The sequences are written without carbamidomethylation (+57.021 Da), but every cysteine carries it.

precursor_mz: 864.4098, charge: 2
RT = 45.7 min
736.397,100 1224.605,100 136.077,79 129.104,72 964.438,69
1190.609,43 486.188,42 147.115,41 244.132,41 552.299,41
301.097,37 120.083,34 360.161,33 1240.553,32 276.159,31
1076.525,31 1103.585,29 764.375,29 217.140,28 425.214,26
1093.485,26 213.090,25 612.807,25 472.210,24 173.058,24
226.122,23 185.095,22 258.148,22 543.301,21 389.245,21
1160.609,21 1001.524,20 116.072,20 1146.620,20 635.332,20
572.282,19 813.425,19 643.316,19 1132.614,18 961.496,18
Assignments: y1 at 147.115, y2 at 276.159, y8 at 964.438, y9 at 1093.485, y10 at 1240.553, b3 at 360.161, b5 at 635.332, b6 at 764.375, y1-H2O at 129.104, y2-H2O at 258.148, a2 at 217.140, Imm-F at 120.083
Proposed peptides:
  IMDKFEPEDFAEEK (90%)
Modifications: none; Explained intensity: 32%; Bonds covered: 6 of 13

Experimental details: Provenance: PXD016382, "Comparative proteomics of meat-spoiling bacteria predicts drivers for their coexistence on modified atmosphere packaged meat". Recorded for this sample: material: bacterial cells; medium: meat simulation medium; time: exponential growth phase. Protein cleavage by trypsin. Fragment spectra were generated by HCD and measured on Q Exactive HF-X.